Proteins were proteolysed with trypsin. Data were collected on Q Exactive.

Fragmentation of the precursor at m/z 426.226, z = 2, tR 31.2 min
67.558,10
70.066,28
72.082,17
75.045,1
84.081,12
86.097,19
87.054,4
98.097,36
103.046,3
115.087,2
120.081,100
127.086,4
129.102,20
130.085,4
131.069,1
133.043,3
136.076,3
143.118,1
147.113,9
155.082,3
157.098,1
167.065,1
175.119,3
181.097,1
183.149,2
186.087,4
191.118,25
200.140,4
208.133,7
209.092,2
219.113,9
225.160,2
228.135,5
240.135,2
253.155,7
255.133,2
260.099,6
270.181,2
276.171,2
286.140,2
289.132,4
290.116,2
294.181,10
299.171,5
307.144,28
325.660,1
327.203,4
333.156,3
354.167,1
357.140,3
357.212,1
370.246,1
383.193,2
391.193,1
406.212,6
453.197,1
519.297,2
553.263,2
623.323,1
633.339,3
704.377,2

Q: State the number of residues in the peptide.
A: A total of 7 residues.

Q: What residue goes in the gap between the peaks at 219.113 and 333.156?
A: gap=114.043; residue=asparagine (N); residue mass=114.043

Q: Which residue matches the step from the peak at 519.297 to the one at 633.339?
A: Gap: 114.042 | Match: asparagine (N) | Residue mass: 114.043

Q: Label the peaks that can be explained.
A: 147.113 y1; 307.144 y2; 406.212 y3; 519.297 y4; 633.339 y5; 704.377 y6; 219.113 b2; 333.156 b3; 129.102 y1-18; 130.085 y1-17; 289.132 y2-18; 290.116 y2-17; 191.118 a2; 186.087 internal AN; 200.140 internal NL-28; 228.135 internal NL; 299.171 internal ANL; 327.203 internal NLV; 72.082 imm V; 84.081 imm K-17; 86.097 imm L/I; 87.054 imm N; 120.081 imm F; 133.043 imm C(cam)

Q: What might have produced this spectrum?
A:
#1 FANLVC(+57.02)K - firm, 99%

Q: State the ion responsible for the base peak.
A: The ion at m/z 120.081 is imm F, corresponding to the immonium ion of phenylalanine.

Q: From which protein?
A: Ribosomal protein S18 (PHYPA_029438, A0A2K1IDD7, Physcomitrium patens), residues 99 to 105 (other genes whose proteins hold it: 5).